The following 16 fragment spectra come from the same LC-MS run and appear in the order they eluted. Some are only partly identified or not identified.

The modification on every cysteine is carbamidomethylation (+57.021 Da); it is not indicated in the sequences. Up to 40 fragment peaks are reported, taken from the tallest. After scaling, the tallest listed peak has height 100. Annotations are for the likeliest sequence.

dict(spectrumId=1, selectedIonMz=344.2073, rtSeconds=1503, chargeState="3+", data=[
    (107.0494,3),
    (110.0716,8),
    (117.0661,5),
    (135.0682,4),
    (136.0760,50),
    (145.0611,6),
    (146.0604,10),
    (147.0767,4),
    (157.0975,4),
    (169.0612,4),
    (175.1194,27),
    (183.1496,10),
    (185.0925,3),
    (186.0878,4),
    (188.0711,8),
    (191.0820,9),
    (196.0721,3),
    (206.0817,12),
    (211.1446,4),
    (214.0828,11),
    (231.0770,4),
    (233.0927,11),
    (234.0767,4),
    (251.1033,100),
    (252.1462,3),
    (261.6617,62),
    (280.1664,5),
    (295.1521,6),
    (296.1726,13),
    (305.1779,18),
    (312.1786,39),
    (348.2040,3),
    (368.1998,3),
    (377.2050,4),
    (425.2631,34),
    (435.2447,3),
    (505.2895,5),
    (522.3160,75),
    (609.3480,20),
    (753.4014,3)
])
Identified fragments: none made
Best hit: not identified

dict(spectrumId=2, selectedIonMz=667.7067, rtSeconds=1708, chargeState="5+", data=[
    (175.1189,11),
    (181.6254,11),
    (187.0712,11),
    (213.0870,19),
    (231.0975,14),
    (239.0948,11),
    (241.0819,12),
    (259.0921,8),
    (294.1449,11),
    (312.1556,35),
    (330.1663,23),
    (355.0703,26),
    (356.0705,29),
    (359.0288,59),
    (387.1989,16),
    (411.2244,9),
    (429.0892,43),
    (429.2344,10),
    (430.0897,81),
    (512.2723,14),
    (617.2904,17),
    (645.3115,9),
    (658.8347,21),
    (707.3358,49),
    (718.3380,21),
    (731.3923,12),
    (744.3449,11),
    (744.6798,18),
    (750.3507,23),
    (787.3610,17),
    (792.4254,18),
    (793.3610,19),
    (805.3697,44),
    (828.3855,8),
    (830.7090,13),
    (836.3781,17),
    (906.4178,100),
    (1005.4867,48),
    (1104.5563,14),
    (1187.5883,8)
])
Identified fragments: y7 at 792.43, y17+++ at 645.31, y19+++ +GE at 707.34, y20+++ +E at 750.35, y21+++ +E at 793.36, y22+++ +E at 836.38, b8 at 828.39
Best hit: AKNAEQGEEEEGEEEDGRTKPNDPYANLSK
P(correct): 60%
Could also be: another sequence or form - 40%

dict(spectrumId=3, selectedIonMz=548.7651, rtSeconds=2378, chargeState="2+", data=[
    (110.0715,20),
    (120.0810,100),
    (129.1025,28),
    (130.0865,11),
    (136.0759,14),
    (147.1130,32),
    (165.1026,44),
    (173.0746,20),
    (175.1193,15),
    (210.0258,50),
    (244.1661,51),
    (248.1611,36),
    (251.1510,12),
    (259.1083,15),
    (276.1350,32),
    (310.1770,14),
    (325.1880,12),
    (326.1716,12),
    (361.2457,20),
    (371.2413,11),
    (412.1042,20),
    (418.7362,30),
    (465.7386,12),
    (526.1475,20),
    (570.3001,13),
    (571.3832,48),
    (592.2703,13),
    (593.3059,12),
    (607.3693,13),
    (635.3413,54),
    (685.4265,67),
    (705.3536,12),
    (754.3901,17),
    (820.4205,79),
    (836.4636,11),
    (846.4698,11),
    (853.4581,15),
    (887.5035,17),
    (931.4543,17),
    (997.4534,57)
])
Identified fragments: none made
Best hit: unidentified

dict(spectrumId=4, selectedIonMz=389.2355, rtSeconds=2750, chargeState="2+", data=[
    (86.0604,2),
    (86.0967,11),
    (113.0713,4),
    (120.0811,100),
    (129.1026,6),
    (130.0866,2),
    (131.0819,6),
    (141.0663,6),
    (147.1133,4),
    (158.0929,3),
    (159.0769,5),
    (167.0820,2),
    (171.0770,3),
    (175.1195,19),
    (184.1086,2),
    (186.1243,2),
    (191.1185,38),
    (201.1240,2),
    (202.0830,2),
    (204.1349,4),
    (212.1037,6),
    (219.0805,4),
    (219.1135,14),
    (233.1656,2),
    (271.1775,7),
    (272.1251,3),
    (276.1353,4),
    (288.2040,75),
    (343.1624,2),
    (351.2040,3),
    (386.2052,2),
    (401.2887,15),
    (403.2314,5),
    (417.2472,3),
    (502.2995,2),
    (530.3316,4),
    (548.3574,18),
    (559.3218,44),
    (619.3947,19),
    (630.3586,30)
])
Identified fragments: y1 +R at 175.12, y2 +I at 288.20, y3 +I at 401.29, y4 +F at 548.36, y5 +A at 619.39, b2 +GT at 159.08, y1-NH3 at 158.09, y2-NH3 at 271.18, b2-H2O at 141.07, b3-H2O at 212.10, a2 at 131.08, internal AF-CO at 191.12, internal AF at 219.11, immonium L/I at 86.10, immonium F at 120.08
Best hit: GTAFIIR
P(correct): 90%

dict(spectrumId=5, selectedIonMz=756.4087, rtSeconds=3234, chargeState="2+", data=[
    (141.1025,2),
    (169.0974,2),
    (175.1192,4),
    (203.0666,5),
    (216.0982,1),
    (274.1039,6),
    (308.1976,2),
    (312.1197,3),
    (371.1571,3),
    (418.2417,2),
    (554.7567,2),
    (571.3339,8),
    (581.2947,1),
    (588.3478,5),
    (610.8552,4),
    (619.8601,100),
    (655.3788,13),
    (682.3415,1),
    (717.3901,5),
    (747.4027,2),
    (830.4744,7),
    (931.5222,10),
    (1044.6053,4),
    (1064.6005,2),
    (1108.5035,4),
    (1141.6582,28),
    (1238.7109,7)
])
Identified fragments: none made
Best hit: unidentified

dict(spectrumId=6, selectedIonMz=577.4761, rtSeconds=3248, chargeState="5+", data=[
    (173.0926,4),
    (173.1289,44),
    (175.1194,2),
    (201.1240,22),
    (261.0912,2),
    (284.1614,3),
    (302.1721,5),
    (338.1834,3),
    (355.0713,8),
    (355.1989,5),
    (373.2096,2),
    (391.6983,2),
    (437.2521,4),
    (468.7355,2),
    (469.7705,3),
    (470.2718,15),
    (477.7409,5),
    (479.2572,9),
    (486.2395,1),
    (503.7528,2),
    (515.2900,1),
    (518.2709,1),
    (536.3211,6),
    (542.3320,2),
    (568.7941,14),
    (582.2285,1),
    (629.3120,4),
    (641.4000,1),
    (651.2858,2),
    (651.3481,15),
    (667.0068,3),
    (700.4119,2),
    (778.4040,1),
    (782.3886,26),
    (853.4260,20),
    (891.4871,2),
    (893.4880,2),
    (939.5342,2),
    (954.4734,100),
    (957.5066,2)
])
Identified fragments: none made
Best hit: unidentified

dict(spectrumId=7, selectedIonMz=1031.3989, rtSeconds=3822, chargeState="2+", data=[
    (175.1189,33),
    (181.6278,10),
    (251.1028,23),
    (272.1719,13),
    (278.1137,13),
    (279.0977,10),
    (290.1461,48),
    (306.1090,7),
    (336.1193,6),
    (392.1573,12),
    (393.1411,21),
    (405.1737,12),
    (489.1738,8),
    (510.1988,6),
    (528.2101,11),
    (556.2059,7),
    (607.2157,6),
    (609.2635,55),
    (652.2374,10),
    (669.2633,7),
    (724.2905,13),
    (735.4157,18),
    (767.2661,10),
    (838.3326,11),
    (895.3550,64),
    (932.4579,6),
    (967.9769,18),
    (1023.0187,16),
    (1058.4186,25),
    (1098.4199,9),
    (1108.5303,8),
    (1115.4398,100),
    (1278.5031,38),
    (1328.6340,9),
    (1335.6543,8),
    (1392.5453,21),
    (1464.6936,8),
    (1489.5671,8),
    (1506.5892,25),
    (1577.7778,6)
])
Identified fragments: none made
Best hit: unknown

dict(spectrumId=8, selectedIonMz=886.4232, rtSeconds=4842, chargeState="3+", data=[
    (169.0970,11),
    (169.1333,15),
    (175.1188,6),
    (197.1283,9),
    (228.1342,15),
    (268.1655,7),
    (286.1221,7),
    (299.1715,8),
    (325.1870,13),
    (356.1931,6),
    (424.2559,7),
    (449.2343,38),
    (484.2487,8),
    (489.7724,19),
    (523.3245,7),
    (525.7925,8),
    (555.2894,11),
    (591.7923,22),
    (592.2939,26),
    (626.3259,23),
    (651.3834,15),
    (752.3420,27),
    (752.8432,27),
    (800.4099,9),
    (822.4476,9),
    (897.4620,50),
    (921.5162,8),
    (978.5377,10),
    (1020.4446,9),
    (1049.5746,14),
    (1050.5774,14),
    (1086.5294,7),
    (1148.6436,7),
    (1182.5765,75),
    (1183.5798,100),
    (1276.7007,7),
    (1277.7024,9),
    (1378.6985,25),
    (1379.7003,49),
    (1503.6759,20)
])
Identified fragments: none made
Best hit: no confident match
Seems to contain ions of: AVQGGAAAPVVGAVQPVPGMPPMTQAPR (3+), giving y1 at 175.12, b3 at 299.17, b4 at 356.19, b6 at 484.25, b7 at 555.29, b8 at 626.33, y7 at 800.41, b10 at 822.45, y8 at 897.46, b11 at 921.52, b12 at 978.54, b13 at 1049.57, b14 at 1148.64, y11 at 1182.58, b15 at 1276.70, y13 at 1378.70

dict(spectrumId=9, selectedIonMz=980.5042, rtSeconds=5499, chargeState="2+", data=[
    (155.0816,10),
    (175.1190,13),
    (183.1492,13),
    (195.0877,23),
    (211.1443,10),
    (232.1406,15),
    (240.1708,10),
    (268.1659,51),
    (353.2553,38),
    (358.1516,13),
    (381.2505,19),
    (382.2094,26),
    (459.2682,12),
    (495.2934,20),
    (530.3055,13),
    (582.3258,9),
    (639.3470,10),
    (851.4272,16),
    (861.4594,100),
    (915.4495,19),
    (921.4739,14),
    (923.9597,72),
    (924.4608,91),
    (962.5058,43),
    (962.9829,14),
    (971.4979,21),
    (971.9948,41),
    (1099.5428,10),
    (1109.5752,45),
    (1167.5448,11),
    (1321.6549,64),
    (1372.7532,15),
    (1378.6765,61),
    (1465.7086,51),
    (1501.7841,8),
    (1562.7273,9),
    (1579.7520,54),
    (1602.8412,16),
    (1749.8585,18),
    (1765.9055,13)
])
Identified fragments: y1 +R at 175.12, y2 +G at 232.14, y4 +NL at 459.27, y5 +A at 530.31, y8 +PSF at 861.46, y9 +T at 962.51, y10 +F at 1109.58, y12 +PD at 1321.65, y13 +G at 1378.68, y14 +S at 1465.71, y15 +N at 1579.75, y17 +GI at 1749.86, y18++ +P at 923.96, b2 +LP at 211.14, b3 +G at 268.17, b4 +I at 381.25, b5 +N at 495.29, b6 +S at 582.33, b7 +G at 639.35, b9 +PD at 851.43, b11 +FT at 1099.54, y15-NH3 at 1562.73, y18-NH3++ at 915.45, a2 at 183.15, a3 at 240.17, a4 at 353.26, precursor-H2O++ at 971.50, precursor-NH3++ at 971.99, internal PG at 155.08, internal PGIN at 382.21, y18++ iso1 at 924.46
Best hit: LPGINSGPDFTPSFANLGR
P(correct): 90%

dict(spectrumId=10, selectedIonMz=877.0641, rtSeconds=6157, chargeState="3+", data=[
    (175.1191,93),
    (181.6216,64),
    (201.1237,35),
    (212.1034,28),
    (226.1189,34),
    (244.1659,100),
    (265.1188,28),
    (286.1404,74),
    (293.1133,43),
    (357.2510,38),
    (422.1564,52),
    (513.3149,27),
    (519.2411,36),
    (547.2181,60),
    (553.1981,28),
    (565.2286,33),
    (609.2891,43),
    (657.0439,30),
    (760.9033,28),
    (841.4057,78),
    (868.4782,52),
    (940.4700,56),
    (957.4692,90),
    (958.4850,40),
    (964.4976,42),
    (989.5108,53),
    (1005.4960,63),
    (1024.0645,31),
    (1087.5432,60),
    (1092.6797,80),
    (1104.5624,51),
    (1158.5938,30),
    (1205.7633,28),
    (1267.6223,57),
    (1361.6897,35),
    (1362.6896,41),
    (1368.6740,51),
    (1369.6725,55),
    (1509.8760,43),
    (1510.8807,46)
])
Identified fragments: y7 at 841.41, y8 +V at 940.47, y9 +F at 1087.54, y17++ at 957.47, b2 +YE at 293.11, b3 +E at 422.16, b4 +M at 553.20, y5-NH3 at 609.29, a2 at 265.12, internal IGD at 286.14
Best hit: YEEMYPPEIGDFAFVTNNTYTK
P(correct): 90%

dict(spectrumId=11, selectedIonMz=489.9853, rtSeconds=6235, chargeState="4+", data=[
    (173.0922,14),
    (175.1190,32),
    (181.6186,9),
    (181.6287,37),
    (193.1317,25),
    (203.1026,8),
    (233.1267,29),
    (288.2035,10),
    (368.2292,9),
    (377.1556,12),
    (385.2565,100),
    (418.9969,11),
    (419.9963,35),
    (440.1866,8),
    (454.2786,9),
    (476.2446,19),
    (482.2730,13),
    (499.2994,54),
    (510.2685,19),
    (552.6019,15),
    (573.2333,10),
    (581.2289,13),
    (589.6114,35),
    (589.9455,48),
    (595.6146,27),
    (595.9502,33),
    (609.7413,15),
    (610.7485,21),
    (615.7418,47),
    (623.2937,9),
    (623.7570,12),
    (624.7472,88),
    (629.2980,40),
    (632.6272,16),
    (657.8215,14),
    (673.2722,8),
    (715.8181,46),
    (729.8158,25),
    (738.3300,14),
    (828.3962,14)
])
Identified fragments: none made
Best hit: unknown

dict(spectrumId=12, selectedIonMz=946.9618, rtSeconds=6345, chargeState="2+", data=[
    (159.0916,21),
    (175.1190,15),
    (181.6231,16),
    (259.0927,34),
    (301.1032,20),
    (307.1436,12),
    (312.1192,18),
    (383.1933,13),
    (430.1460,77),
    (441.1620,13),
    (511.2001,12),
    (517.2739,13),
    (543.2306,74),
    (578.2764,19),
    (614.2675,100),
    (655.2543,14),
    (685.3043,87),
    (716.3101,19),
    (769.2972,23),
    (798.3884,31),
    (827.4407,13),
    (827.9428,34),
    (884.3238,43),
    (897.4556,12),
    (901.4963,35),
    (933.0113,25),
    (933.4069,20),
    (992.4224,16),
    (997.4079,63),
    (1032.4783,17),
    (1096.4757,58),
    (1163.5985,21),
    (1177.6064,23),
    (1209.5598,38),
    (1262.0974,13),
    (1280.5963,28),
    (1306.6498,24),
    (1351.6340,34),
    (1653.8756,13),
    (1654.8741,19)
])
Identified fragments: none made
Best hit: no confident match

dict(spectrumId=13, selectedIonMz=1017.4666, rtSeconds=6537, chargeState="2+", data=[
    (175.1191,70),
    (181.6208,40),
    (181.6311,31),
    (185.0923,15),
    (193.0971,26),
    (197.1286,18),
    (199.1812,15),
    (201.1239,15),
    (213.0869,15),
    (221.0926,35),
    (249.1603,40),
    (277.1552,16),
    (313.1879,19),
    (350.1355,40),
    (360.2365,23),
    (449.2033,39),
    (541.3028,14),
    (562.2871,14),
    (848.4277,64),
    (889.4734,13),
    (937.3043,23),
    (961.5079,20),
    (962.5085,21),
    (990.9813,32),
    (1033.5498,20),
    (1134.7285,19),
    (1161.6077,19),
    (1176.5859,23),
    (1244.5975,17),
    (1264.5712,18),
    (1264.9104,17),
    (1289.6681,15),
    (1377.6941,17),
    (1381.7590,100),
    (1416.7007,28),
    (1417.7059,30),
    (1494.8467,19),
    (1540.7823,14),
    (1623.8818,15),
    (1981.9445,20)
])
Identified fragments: none made
Best hit: unidentified

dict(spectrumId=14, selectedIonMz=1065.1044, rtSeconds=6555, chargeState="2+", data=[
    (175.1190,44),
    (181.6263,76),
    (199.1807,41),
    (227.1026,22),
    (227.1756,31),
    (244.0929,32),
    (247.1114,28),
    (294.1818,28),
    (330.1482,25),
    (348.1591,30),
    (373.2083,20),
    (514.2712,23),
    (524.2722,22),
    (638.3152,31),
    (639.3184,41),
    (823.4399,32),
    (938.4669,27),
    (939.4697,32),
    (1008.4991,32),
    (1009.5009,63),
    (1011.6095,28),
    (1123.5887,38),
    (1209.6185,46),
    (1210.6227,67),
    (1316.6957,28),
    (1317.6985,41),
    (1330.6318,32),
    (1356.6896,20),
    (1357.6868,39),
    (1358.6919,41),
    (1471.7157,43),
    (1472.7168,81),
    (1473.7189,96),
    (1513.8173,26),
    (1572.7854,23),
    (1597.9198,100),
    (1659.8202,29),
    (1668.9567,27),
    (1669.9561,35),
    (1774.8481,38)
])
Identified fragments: y3 +PEK at 373.21, y9 at 1011.61, y15 at 1597.92, y16 +A at 1668.96, b2 +VM[Oxidation] at 247.11, b3 +T at 348.16, b3-H2O at 330.15, b5-H2O at 514.27, y16 iso1 at 1669.96
Best hit: VM[Oxidation]TIAPGLFATPLLTTLPEK
P(correct): 90%

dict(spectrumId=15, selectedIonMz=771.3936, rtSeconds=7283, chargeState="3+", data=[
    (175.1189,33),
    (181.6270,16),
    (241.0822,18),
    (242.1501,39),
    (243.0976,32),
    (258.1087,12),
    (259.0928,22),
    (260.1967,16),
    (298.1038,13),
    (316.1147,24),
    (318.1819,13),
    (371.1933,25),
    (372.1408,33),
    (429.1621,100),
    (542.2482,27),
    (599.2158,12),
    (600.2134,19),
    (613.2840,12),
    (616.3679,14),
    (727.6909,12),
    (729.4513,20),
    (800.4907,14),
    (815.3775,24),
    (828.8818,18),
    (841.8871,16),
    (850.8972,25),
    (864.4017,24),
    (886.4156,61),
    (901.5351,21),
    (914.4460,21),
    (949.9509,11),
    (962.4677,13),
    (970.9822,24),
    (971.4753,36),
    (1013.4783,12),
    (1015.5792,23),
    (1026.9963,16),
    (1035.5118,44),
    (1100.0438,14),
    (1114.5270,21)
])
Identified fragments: none made
Best hit: unidentified

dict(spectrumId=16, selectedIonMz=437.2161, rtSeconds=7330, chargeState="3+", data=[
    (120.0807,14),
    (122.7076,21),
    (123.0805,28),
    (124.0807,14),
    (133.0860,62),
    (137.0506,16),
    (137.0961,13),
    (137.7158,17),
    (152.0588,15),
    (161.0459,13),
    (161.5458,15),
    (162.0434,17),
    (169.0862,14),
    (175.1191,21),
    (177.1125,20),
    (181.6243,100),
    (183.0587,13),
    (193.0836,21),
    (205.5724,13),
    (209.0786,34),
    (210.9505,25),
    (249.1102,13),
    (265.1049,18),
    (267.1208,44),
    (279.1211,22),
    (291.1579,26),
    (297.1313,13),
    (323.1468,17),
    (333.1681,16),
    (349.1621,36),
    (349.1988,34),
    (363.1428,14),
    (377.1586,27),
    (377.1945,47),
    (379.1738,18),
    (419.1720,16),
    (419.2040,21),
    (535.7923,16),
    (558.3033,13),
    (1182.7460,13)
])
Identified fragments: none made
Best hit: unknown

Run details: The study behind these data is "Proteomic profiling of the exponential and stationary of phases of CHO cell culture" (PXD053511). The sample under study is from Cricetulus griseus. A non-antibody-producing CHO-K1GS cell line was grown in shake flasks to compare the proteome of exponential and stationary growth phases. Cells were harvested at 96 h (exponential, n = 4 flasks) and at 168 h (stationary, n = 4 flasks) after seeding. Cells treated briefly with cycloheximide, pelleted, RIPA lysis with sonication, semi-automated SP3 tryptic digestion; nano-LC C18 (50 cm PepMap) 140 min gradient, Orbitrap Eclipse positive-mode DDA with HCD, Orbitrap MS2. Sample details: strain: CHO-K1GS (non-antibody producing); material: cell pellet; medium: CD FortiCHO with 4 mM L-glutamine; treatment: cycloheximide before harvest; dose: 100 µg/ml for 5 min; time: 96 h (exponential phase). The enzyme used for digestion was trypsin. Instrument: Orbitrap Eclipse, HCD.